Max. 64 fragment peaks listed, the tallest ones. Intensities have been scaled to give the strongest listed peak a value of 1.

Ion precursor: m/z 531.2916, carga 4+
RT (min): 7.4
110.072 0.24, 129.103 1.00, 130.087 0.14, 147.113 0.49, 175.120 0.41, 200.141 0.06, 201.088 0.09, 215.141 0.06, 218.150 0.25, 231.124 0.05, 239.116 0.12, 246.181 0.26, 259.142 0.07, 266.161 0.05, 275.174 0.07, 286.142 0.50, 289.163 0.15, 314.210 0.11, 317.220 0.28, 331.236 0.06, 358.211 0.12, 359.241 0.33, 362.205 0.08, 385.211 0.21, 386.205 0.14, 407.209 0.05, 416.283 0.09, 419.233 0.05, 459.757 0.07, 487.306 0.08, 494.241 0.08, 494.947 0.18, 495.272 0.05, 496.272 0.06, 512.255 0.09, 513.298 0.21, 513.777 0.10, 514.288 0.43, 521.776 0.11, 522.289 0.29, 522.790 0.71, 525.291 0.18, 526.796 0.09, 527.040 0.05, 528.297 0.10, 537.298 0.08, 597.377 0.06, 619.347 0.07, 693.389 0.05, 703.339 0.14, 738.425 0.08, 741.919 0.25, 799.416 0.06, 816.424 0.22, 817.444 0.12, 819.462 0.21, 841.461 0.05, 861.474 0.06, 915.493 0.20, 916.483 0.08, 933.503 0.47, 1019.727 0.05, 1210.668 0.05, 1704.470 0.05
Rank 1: HTSVSKPAKHPDVALQHAAK
Certainty: 90%
Modifications: none; Elemental formula: C93H152N30O27; Precursor error: -3.3 ppm; Intensity explained: 39%; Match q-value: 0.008; Source protein: Anaerobic Ribonucleoside-triphosphate reductase (nrdD, Q6M0P2); Species: Methanococcus maripaludis; Residues the ladder does not order: H1-T2, S3-S5, A8-H10, P11-V13, A14-A18
Assignments:
- y(1)-H2O+, 129.103
- int(DVA), 286.142
- y(1)+, 147.113
- y(14)++, 741.919
- y(2)+, 218.150
- H immonium, 110.072
- y(10)++, 525.291
- y(14)+++, 494.947
- y(1)-NH3+, 130.087
- b(2)+, 239.116
- b(10)-H2O++, 528.297
- p-H2O++++, 526.796
- b(5)+, 512.255
- y(7)+, 738.425
- b(10)++, 537.298
- b(5)-H2O+, 494.241
- b(9)-H2O++, 459.757
- y(2)-H2O+, 200.141
- y(13)++, 693.389
- p-NH3++++, 527.040
- b(4)-H2O+, 407.209

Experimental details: Organisms in this study: Nitratidesulfovibrio vulgaris str. Hildenborough and Methanococcus maripaludis S2. The sample: material: whole cells; medium: CCMA medium, anaerobic, 37 °C; time: stationary phase. Proteins were digested with trypsin. Acquisition: HCD on Orbitrap Exploris 480.